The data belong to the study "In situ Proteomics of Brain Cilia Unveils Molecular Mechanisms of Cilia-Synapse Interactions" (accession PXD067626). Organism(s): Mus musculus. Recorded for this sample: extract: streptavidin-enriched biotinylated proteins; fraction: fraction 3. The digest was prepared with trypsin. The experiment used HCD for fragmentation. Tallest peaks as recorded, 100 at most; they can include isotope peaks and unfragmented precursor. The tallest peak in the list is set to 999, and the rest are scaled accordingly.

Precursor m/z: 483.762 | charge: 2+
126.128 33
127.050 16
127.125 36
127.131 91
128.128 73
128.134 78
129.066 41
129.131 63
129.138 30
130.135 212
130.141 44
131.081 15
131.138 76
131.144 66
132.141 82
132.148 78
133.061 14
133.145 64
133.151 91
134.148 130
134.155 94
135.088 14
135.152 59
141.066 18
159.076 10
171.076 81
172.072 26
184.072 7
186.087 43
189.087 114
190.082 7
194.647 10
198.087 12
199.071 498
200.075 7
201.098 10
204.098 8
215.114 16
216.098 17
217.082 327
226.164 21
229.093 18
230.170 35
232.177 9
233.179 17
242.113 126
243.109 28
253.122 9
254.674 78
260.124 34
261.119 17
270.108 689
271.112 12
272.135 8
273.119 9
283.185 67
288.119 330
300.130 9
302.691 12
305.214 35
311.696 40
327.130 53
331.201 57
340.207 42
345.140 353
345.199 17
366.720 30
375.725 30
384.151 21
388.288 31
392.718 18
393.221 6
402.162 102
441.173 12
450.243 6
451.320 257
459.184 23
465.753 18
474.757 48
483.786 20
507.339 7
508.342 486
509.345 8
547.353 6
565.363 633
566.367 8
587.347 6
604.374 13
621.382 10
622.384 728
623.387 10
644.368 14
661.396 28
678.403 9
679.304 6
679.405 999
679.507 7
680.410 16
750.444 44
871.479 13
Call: ASEGGGGK(+304.21)
Certainty: 99%
Alternative assignments: none in contention
Modifications: a TMTpro tag on K8
Chemical formula: C33[13C]7H68N10[15N]2O15
Backbone bonds with an ion: 6 of 7
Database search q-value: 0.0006
Observed mass: 965.509 Da
Order not fixed by the main ion series: A1-S2
Marked peaks: y1 +K(+304.21) = 451.320, y2 +G = 508.342, y3 +G = 565.363, y4 +G = 622.384, y4(2+) = 311.696, y5 +G = 679.405, y5(2+) = 340.207, b2 +AS = 159.076, b3 +E = 288.119, b4 +G = 345.140, b5 +G = 402.162, b6 +G = 459.184, y3-H2O = 547.353, y4-H2O = 604.374, b2-H2O = 141.066, b3-H2O = 270.108, b4-H2O = 327.130, b5-H2O = 384.151, b6-H2O = 441.173, a3 = 260.124, precursor-H2O(2+) = 474.757, int(GGG) = 172.072, int(SE-CO) = 189.087, int(SE-H2O) = 199.071, int(SE) = 217.082, int(GGGG) = 229.093, cleaved tag = 305.214, tag reporter = 126.128, tag reporter = 127.125, tag reporter = 127.131, tag reporter = 128.128, tag reporter = 128.134, tag reporter = 129.131, tag reporter = 129.138, tag reporter = 130.135, tag reporter = 130.141, tag reporter = 131.138, tag reporter = 131.144, tag reporter = 132.141, tag reporter = 132.148, tag reporter = 133.145, tag reporter = 133.151, tag reporter = 134.148, tag reporter = 134.155, tag reporter = 135.152, int(SE-H2O) M+1 = 200.075, b3-H2O M+1 = 271.112, y2 M+1 = 509.345, y3 M+1 = 566.367, y4 M+1 = 623.387, y5 M+1 = 680.410